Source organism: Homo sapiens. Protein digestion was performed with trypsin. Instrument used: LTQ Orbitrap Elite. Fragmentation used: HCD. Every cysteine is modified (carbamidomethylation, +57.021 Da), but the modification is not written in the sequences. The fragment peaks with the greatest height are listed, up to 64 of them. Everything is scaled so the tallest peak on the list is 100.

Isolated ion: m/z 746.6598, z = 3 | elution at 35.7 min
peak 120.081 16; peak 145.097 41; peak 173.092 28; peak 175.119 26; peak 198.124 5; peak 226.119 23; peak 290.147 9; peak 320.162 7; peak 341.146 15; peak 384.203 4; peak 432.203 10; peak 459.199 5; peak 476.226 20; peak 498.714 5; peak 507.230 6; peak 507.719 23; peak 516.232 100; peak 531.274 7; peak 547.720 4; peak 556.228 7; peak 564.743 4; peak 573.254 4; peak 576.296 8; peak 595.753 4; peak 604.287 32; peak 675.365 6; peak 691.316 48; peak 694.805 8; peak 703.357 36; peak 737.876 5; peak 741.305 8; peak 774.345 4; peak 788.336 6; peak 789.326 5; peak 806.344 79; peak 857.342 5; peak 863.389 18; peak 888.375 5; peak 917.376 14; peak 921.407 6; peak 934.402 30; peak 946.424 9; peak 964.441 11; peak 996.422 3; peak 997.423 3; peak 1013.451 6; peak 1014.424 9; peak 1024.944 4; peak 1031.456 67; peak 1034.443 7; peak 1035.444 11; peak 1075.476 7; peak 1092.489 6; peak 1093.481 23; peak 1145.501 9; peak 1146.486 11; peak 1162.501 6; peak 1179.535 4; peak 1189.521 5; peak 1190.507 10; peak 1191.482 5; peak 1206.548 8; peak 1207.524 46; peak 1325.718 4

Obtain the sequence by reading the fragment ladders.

With a charge of 3+, the precursor at m/z 746.6598 amounts to 2236.958 Da as a neutral molecule.

The y-ion series, read from the C-terminus, with a start of 19.018 (water plus a proton):
y1 175.119: +156.101 = R
y2 290.147: +115.028 = D
y3 476.226: +186.079 = W
y5 691.316: +215.090 = possibly N + T, or Q + S (order not shown)
y6 806.344: +115.028 = D
y7 934.402: +128.058 = Q
y8 1031.456: +97.054 = P
y9 1145.501: +114.045 = N
Delta (MH+ - last y): 1092.46 = a gap, not read here

The b series is read from the N-terminus and starts from a proton (1.007):
b2 173.092: +172.085 = possibly A + T (order not shown)
b3 320.162: +147.070 = F
b5 604.287: +284.125 = possibly F + H (order not shown)
b6 703.357: +99.070 = V
b7 863.389: +160.032 = C(+57.02)
b8 964.441: +101.052 = T
b9 1093.481: +129.040 = a gap consistent with E
b10 1207.524: +114.043 = N

Partial sequence: (172.085 Da)F(284.125 Da)VCT(129.040 Da)NPQD(215.090 Da)WDR.

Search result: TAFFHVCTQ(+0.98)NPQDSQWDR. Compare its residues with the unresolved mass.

172.085 Da is TA, whose residues add up to 172.085.
284.125 Da is FH, whose residues add up to 284.127.
129.040 Da is Q(+0.98), whose residues add up to 129.043.
215.090 Da is SQ, whose residues add up to 215.091.
Whole peptide: calculated 2236.960 Da, measured 2236.958.

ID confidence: 0.98
Ion assignments:
imm. F: 120.081
a2: 145.097
b2: 173.092
y1: 175.119
int(PQ-CO): 198.124
int(PQ): 226.119
y2: 290.147
b3: 320.162
int(Q(+0.98)NP): 341.146
int(FHV): 384.203
b7(2+): 432.203
y3-NH3: 459.199
y3: 476.226
y8-H2O(2+): 507.230
y8-NH3(2+): 507.719
y8(2+): 516.232
int(FFHV): 531.274
y9-NH3(2+): 564.743
y9(2+): 573.254
a5: 576.296
b10-NH3(2+): 595.753
b5: 604.287
a6: 675.365
y5: 691.316
b6: 703.357
y6-H2O: 788.336
y6-NH3: 789.326
y6: 806.344
b7: 863.389
y7-NH3: 917.376
y7: 934.402
b8-H2O: 946.424
b8: 964.441
y8-H2O: 1013.451
y8-NH3: 1014.424
y8: 1031.456
b9-H2O: 1075.476
b9: 1093.481
y9: 1145.501
a10: 1179.535
b10-H2O: 1189.521
b10: 1207.524